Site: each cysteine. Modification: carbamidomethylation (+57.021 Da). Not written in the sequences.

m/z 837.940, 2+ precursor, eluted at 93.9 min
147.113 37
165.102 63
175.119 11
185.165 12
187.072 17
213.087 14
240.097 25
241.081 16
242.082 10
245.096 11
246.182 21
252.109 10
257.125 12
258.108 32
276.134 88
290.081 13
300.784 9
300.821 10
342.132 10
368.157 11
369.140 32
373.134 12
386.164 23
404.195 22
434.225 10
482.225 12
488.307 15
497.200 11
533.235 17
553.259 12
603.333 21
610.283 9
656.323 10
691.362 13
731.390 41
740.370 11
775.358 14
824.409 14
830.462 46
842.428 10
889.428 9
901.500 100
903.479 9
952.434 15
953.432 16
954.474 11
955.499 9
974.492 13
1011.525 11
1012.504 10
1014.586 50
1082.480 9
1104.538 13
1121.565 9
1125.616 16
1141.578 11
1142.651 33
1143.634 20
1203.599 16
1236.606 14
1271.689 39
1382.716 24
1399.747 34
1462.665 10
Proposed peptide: FQQEQLAVQDELVK - 0.99
Modifications: none | Chemical formula: C74H119N19O25 | Explained intensity: 57% | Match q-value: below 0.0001 | Source protein: MICOS complex subunit Mic25 (Chchd6, D4A7N1) | Taxon: Rattus norvegicus | Measured neutral mass: 1673.865 Da
Labelled peaks:
147.113 y1+
240.097 QE-H2O internal
246.182 y2+
257.125 QQ internal
258.108 QE internal
276.134 b2+
368.157 QQE-H2O internal
373.134 QDE internal
386.164 QQE internal
404.195 b3+
488.307 y4+
533.235 b4+
603.333 y5+
691.362 y12-H2O++
731.390 y6+
830.462 y7+
901.500 y8+
1014.586 y9+
1125.616 y10-NH3+
1142.651 y10+
1271.689 y11+
1382.716 y12-NH3+
1399.747 y12+

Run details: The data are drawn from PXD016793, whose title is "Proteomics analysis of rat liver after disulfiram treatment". Species sampled: Rattus norvegicus. Experimental condition: strain: Sprague-Dawley; material: liver; treatment: none (standard diet alone); dose: 0 mg/kg body weight; medium: standard diet; time: 12 weeks. Digested with trypsin. Which instrument and fragmentation? Q Exactive and HCD.